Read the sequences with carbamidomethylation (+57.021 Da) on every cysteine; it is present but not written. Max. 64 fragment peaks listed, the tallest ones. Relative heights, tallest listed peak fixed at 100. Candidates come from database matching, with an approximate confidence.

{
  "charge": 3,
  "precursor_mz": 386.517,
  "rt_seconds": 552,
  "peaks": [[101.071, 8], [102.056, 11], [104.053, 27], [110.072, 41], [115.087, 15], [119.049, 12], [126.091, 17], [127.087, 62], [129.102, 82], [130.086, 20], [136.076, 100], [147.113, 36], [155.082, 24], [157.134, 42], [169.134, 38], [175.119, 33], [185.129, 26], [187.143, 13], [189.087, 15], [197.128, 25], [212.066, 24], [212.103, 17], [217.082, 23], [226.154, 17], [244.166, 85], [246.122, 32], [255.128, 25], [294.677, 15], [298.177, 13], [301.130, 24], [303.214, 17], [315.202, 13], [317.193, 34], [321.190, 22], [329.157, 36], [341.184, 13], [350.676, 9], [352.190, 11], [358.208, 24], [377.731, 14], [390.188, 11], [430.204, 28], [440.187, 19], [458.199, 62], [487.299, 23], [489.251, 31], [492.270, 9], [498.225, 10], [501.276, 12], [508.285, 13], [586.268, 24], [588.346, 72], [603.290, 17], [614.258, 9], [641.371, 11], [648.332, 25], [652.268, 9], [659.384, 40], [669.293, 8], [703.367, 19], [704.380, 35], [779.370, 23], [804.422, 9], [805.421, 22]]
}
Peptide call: GRDEPNMNPK
Conf.: 99%
Close rivals: none in contention
Calculated monoisotopic mass: 1156.5295 Da; Share of listed intensity explained: 34%; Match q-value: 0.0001; Precursor neutral mass: 1156.529 Da; Order not shown by the fragments: G1-D3
Assignments: 102.06 (imm. E) | 104.05 (imm. M) | 129.10 (y1-H2O) | 130.09 (y1-NH3) | 147.11 (y1) | 226.15 (y2-H2O) | 244.17 (y2) | 329.16 (b3) | 341.18 (y3-NH3) | 350.68 (y6++) | 358.21 (y3) | 430.20 (a4) | 440.19 (b4-H2O) | 458.20 (b4) | 489.25 (y4) | 586.27 (y5-NH3) | 603.29 (y5) | 652.27 (b6-NH3) | 669.29 (b6)

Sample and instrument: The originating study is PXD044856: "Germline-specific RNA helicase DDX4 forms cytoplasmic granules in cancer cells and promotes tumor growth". organism=Homo sapiens. Experimental condition: treatment: anti-DDX4 immunoprecipitation; extract: immunoprecipitate. Peptides were generated by digestion with trypsin. Tandem mass spectra were obtained on LTQ Orbitrap Elite by means of HCD fragmentation.